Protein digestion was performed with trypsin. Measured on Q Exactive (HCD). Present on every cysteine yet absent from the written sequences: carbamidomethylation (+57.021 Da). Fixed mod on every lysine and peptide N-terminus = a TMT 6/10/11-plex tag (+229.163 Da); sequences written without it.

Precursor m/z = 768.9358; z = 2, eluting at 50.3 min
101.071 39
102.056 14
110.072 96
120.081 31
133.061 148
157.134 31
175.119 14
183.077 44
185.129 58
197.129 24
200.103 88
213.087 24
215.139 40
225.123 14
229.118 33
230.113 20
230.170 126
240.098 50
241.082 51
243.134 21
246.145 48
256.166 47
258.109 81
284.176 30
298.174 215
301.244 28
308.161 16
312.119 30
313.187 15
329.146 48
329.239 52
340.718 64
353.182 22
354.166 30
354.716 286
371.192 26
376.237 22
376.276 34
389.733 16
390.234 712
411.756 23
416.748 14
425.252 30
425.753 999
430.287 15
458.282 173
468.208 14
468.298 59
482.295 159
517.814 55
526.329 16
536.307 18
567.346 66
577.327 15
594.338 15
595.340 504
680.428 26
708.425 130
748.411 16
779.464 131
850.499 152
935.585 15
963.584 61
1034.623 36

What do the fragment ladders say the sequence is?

For precursor m/z 768.9358 and charge 2+: neutral mass 1535.857 Da.

In the b series, reading runs from the N-terminus and begins at a proton (1.007):
b1 329.239: +328.232 = V with the terminal +229.16
b2 458.282: +129.043 = E
b3 595.340: +137.058 = H
b4 708.425: +113.085 = L/I
b5 779.464: +71.039 = A
b6 850.499: +71.035 = A
b7 963.584: +113.085 = L/I
b8 1034.623: +71.039 = A
From the end of the b ladder to the whole peptide (MH+, less water): 484.23 = a gap, not read here

Partial sequence: VEHLAALA[gap 484.23]. L is written for L/I.

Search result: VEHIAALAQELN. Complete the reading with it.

Gap 484.23 -> QELN (484.228)
The peptide's calculated mass is 1535.851 Da.

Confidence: 99%
Interpreted peaks: b6^2+ at 425.753; b3 at 595.340; b2 at 458.282; b7^2+ at 482.295; b6 at 850.499; y1 at 133.061; b5 at 779.464; b4 at 708.425; intact tag at 230.170; immonium H at 110.072; AQ internal at 200.103; QE internal at 258.109; a3 at 567.346; b7 at 963.584; IA internal at 185.129; b8^2+ at 517.814; b1 at 329.239; QE-18 internal at 240.098; AQE internal at 329.146; y2 at 246.145; IAA internal at 256.166; EL-28 internal at 215.139; immonium Q at 101.071; b8 at 1034.623; y2-17 at 229.118; IA-28 internal at 157.134; a1 at 301.244; QEL internal at 371.192; a4 at 680.428; QEL-18 internal at 353.182; EL internal at 243.134; QE-28 internal at 230.113; a7 at 935.585; LAQ internal at 313.187; b3-18 at 577.327; a2 at 430.287; EL-18 internal at 225.123; immonium E at 102.056; b6-18^2+ at 416.748